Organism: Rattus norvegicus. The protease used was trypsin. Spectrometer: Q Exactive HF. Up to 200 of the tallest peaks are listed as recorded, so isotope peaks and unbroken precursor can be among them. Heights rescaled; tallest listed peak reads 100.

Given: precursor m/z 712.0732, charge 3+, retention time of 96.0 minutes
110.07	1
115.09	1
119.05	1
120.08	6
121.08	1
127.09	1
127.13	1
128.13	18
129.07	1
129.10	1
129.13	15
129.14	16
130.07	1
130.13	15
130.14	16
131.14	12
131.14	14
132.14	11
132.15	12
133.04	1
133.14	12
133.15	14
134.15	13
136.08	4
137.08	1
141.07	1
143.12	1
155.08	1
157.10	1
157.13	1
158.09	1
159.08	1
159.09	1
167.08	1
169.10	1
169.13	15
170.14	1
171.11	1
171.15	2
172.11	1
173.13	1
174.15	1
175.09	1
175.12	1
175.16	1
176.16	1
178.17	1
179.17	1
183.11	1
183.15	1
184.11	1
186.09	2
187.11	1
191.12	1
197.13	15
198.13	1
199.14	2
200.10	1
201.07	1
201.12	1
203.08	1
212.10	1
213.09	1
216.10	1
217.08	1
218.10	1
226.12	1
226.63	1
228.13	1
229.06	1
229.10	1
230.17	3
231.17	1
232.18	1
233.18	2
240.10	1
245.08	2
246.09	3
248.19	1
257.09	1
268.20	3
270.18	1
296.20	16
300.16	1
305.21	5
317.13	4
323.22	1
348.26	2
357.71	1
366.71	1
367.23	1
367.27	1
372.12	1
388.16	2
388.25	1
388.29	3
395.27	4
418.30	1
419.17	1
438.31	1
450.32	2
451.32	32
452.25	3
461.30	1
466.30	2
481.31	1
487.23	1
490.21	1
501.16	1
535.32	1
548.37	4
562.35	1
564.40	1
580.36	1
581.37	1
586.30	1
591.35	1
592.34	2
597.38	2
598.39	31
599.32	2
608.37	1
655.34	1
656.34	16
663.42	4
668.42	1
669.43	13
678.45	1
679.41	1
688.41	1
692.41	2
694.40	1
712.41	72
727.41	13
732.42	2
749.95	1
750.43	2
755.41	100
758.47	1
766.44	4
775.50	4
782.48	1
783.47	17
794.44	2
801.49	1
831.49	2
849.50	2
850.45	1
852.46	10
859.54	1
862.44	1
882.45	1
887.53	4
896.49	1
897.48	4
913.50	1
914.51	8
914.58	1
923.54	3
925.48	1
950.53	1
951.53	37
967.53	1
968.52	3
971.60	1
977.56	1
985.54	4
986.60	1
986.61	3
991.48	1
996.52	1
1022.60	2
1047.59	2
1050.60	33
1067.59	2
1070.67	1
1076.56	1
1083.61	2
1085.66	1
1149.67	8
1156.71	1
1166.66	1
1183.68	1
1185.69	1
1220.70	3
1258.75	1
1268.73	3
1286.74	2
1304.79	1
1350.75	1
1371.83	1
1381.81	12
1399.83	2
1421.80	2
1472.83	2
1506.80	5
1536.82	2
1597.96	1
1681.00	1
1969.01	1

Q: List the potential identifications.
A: [+304.2071]-M[+15.9949]FGVPVVVAMNAFK[+304.2071] (almost certain)

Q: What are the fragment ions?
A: 451.32: y1+; 598.39: y2+; 669.43: y3+; 783.47: y4+; 914.51: y5+; 985.54: y6+; 1183.68: y8+; 592.34: y8++; 452.25: b1+; 599.32: b2+; 656.34: b3+; 755.41: b4+; 852.46: b5+; 951.53: b6+; 1050.60: b7+; 1149.67: b8+; 1220.70: b9+; 1536.82: b12+; 581.37: y2-NH3+; 766.44: y4-NH3+; 897.48: y5-NH3+; 968.52: y6-NH3+; 1067.59: y7-NH3+; 1166.66: y8-NH3+; 535.32: b2-CH4SO+; 887.53: b6-CH4SO+; 986.60: b7-CH4SO+; 1085.66: b8-CH4SO+; 1156.71: b9-CH4SO+; 1472.83: b12-CH4SO+; 727.41: a4+; 923.54: a6+; 1022.60: a7+; 129.10: GV-CO internal; 143.12: VA-CO internal; 157.10: GV internal; 158.09: NA-CO internal; 169.13: VP-CO internal; 171.11: VA internal; 171.15: VV-CO internal; 175.09: AM-CO internal; 186.09: NA internal; 197.13: VP internal; 199.14: VV internal; 203.08: AM internal; 218.10: MN-CO internal; 246.09: MN internal; 270.18: VVA internal; 296.20: VPV internal; 317.13: AMN internal; 388.16: AMNA internal; 395.27: VPVV internal; 466.30: PVVVA internal; 120.08: imm F; 305.21: intact tag; 127.13: reporter; 128.13: reporter; 129.13: reporter; 129.14: reporter; 130.13: reporter; 130.14: reporter; 131.14: reporter; 131.14: reporter; 132.14: reporter; 132.15: reporter; 133.14: reporter; 133.15: reporter; 134.15: reporter; 121.08: imm F isotope; 170.14: VP-CO internal isotope; 198.13: VP internal isotope

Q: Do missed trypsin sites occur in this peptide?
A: Count: 0.

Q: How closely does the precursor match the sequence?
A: Calculated m/z: 712.0731; error: +0.1 ppm.